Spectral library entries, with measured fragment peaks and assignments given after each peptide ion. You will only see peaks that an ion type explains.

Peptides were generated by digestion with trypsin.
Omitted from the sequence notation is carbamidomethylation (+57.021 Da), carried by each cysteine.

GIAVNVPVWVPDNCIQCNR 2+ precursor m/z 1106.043
313.220;2 a4, 341.214;1 b4, 384.220;2 internal-AVNV, 438.231;3 b5-NH3, 449.184;2 y3,
455.254;7 b5, 482.269;1 internal-VPVW, 526.328;8 a6, 537.298;10 b6-NH3, 554.323;23 b6,
577.247;2 y4, 651.376;2 b7, 750.444;4 b8, 936.524;2 b9, 1035.595;9 b10,
1176.480;9 y9, 1657.750;8 y13, 1756.822;2 y14, 1969.950;1 y16, 2211.076;100 p
Match probability: 99%